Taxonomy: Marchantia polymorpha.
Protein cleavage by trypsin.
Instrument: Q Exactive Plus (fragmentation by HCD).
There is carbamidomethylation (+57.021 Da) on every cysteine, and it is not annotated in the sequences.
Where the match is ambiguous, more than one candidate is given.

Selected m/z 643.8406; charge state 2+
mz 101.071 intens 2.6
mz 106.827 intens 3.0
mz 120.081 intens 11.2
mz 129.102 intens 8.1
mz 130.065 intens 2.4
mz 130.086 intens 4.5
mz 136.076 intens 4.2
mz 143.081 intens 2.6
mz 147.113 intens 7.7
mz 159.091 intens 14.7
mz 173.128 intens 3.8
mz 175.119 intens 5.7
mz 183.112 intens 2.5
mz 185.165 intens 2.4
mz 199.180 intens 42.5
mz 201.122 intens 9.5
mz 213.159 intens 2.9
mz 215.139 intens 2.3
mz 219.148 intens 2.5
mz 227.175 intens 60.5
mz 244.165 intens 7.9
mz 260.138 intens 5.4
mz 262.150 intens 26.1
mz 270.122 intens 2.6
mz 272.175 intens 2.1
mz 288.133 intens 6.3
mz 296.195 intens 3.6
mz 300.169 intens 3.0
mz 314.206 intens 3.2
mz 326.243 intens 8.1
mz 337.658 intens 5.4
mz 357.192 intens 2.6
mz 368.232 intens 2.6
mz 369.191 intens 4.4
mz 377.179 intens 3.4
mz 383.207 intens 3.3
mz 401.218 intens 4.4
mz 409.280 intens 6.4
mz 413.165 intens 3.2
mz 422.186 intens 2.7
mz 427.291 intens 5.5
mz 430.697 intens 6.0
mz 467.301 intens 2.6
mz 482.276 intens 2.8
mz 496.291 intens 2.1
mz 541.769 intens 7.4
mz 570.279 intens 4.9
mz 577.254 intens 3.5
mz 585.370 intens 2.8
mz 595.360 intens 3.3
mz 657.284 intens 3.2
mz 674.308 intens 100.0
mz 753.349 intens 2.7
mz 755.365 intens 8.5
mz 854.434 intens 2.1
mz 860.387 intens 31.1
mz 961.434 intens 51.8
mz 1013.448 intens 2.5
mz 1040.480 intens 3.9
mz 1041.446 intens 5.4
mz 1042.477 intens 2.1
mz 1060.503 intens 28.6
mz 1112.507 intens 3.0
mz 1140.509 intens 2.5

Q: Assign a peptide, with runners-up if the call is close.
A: LLVTWPAEDSR
Confidence: very high, 99%

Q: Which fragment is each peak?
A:
175.119	y1
262.150	y2
377.179	y3
577.254	y5
674.308	y6
337.658	y6^2+
860.387	y7
430.697	y7^2+
961.434	y8
1060.503	y9
227.175	b2
326.243	b3
427.291	b4
657.284	y6-NH3
422.186	y7-NH3^2+
409.280	b4-H2O
595.360	b5-H2O
199.180	a2
173.128	VT-CO internal
183.112	VT-H2O internal
185.165	LV-CO internal
201.122	VT internal
213.159	LV internal
260.138	TW-CO internal
270.122	TW-H2O internal
288.133	TW internal
296.195	LVT-H2O internal
314.206	LVT internal
413.165	PAED internal
159.091	Imm-W

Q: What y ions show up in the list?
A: y1, y2, y3, y5, y6, y7, y8 and y9.

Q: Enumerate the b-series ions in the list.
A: b2, b3 and b4.

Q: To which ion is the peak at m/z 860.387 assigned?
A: The peak at m/z 860.387 is assigned to y7, which represents the last 7 residues (WPAEDSR), charge 1+.